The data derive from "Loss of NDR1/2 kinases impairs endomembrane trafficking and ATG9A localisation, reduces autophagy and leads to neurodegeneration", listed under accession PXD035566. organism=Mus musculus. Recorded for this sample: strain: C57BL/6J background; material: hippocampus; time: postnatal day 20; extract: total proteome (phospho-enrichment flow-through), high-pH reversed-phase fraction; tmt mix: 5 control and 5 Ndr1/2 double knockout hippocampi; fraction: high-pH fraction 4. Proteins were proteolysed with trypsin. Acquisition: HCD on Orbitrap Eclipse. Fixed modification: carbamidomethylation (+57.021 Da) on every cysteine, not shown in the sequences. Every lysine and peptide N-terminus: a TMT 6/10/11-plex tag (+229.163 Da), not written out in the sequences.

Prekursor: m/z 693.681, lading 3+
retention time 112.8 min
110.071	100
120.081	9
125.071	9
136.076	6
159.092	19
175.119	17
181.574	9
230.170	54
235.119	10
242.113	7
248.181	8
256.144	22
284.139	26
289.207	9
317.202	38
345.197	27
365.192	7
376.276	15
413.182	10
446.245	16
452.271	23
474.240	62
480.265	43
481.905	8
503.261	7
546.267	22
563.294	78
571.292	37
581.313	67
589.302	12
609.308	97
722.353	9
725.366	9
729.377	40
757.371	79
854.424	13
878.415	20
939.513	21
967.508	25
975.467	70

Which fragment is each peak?
110.071 = H immonium; 120.081 = F immonium; 159.092 = W immonium; 175.119 = y1; 230.170 = cleaved tag; 235.119 = HP internal; 242.113 = PGS internal; 256.144 = PW-CO internal; 284.139 = PW internal; 317.202 = a1; 345.197 = b1; 413.182 = EPW internal; 446.245 = a2; 474.240 = b2; 546.267 = y5-NH3; 563.294 = y5; 571.292 = b3; 729.377 = a4; 757.371 = b4; 854.424 = b5; 878.415 = y7; 939.513 = a6; 967.508 = b6; 975.467 = y8

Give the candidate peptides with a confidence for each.
1) DEPWPLHPWEPGSFR (confident)

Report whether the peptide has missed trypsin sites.
No, none.

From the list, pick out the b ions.
b1, b2, b3, b4, b5 and b6.

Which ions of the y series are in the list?
y1, y5, y7 and y8.